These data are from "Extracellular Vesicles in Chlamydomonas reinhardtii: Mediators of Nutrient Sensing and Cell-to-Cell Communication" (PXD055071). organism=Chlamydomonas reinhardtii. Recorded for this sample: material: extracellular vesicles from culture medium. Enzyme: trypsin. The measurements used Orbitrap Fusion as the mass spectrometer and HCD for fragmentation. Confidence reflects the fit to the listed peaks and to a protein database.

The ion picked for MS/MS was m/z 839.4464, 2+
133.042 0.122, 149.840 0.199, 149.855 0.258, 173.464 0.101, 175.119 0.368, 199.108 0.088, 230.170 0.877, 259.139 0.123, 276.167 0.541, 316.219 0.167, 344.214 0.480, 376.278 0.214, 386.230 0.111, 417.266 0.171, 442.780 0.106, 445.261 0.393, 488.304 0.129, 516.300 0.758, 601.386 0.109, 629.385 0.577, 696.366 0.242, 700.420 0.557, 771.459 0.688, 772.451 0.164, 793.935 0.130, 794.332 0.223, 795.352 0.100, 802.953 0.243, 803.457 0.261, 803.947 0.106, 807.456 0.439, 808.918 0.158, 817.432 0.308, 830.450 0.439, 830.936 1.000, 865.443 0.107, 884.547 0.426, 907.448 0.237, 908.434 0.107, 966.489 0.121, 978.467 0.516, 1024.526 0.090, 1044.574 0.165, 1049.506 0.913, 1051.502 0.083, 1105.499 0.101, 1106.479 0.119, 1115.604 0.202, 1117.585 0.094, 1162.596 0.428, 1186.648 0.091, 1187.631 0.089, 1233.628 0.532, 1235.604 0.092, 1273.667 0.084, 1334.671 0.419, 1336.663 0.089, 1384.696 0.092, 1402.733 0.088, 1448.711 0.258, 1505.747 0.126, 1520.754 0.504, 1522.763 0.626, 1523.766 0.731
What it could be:
1) (+229.16)-NTAIAAIC(+57.02)AASETR, very strong, 99%
Formula: C66[13C]4H121N20[15N]O24S
Bond coverage: 13 of 13
Organism: Chlamydomonas reinhardtii
Order taken from the database: none
Matched peaks: Imm-C(cam) at 133.042; y(1) at 175.119; intact tag at 230.170; y(2)-NH3 at 259.139; y(2) at 276.167; a(1) at 316.219; b(1) at 344.214; a(2) at 417.266; b(2) at 445.261; a(3) at 488.304; b(3) at 516.300; a(4) at 601.386; b(4) at 629.385; b(5) at 700.420; b(6) at 771.459; precursor-H2O^2 at 830.450; precursor-NH3^2 at 830.936; b(7) at 884.547; y(9) at 978.467; b(8) at 1044.574; y(10) at 1049.506; b(9) at 1115.604; y(11) at 1162.596; b(10) at 1186.648; y(12) at 1233.628; b(11) at 1273.667; y(13) at 1334.671; b(12)-H2O at 1384.696; b(12) at 1402.733